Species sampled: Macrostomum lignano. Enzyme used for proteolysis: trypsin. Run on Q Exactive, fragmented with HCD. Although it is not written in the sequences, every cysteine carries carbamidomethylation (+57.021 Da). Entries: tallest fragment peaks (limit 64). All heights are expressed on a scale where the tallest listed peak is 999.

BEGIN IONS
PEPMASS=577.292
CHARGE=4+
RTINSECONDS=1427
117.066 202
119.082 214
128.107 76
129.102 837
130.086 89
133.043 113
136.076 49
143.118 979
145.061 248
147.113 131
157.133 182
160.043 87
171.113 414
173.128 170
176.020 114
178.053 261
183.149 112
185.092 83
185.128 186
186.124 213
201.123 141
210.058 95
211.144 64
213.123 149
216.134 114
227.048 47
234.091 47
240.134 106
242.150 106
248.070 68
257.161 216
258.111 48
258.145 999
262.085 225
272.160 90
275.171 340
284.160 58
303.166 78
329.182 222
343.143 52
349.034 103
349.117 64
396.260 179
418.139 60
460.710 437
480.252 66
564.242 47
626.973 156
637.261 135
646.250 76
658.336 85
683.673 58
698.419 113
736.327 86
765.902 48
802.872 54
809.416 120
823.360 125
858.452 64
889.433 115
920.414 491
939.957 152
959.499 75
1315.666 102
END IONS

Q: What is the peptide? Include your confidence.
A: SGLAVTCSSKPIGKPSVSCDQK (0.99)

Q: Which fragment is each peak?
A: 147.113 is y1, 275.171 is y2, 637.261 is y5, 736.327 is y6, 823.360 is y7, 920.414 is y8, 460.710 is y8++, 1315.666 is y12, 658.336 is y12++, 765.902 is y14++, 809.416 is y15++, 889.433 is y16++, 939.957 is y17++, 626.973 is y17+++, 683.673 is y19+++, 145.061 is b2, 258.145 is b3, 329.182 is b4, 129.102 is y1-H2O, 130.086 is y1-NH3, 257.161 is y2-H2O, 240.134 is b3-H2O, 117.066 is a2, 143.118 is int(GL-CO), 157.133 is int(LA-CO), 171.113 is int(GL), 173.128 is int(VT-CO), 183.149 is int(PI-CO), 185.092 is int(PS), 185.128 is int(LA), 186.124 is int(GK), 201.123 is int(VT), 211.144 is int(PI), 216.134 is int(SK), 234.091 is int(TC-CO), 242.150 is int(GLA), 248.070 is int(CS), 262.085 is int(TC), 272.160 is int(AVT), 284.160 is int(PSV), 303.166 is int(SSK), 349.117 is int(TCS), 396.260 is int(KPIG), 646.250 is int(PSVSCD), 133.043 is C(cam) immonium